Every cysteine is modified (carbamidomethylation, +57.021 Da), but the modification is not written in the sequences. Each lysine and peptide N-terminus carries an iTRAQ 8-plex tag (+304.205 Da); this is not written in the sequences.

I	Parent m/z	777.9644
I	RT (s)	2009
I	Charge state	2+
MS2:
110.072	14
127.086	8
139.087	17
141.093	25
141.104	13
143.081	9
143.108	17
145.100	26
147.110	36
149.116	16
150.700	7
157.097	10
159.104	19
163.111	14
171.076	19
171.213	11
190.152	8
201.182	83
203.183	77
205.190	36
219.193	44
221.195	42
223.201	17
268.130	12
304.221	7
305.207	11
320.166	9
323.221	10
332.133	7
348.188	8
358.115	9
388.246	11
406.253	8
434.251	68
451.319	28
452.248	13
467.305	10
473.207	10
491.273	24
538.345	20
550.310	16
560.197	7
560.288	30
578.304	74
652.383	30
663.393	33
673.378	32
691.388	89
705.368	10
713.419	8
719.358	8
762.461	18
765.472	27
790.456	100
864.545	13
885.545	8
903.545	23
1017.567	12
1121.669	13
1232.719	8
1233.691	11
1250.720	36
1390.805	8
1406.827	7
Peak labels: a1 = 406.253 | b1 = 434.251 | y1 = 451.319 | b2 = 491.273 | y2 = 538.345 | a3 = 550.310 | b3-18 = 560.288 | b3 = 578.304 | y3 = 652.383 | a4 = 663.393 | b4-18 = 673.378 | b4 = 691.388 | a5 = 762.461 | y4 = 765.472 | b5 = 790.456 | y5 = 864.545 | b6 = 903.545 | b7 = 1017.567 | y8 = 1121.669
Leading candidate: EGSLVINSK, probability 0.99
PTMs: only the fixed ones
Error: -6.2 ppm
Cleavages seen: 8 of 8
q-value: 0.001
Precursor neutral mass: 1553.914 Da
Stretches of unproven order: none

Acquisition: The sample was taken from Capra hircus. Recorded for this sample: strain: Anhui white goat; material: ovary; itraq mix: prepubertal and pubertal ovaries. The sample was digested using trypsin. Acquisition was done on Q Exactive HF.